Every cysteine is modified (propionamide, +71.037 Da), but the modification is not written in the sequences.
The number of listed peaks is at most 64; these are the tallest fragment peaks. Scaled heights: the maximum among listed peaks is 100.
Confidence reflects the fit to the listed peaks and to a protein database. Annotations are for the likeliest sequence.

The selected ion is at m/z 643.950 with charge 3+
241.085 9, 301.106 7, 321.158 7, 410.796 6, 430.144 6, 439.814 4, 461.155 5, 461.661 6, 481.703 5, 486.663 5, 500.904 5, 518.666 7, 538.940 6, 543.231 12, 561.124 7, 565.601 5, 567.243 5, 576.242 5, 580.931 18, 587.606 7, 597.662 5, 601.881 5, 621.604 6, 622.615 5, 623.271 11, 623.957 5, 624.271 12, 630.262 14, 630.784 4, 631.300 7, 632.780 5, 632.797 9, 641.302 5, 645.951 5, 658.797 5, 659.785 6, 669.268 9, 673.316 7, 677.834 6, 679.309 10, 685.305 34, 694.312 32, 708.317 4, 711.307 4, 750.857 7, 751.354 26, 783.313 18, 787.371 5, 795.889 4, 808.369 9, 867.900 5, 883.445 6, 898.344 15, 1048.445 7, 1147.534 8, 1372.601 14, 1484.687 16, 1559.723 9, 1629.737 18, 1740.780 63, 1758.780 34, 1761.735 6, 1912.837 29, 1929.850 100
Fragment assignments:
mz,ion
1929.85,parent
685.31,b7
694.31,y17^2
543.23,b5
623.27,y15^2
658.80,y16^2
Ranking:
1. MEQPGAAASGAGGGSEEPGGGR | 60%
2. other | 40%
Observed mass: 1928.828 Da

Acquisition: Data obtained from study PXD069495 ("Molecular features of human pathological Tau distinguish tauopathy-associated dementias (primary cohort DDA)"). The sample analysed here came from Homo sapiens. Conditions of this sample: material: cerebral cortex; clinical group: chronic traumatic encephalopathy; extract: sarkosyl-insoluble fraction. Digest: trypsin. The instrument used was timsTOF Pro.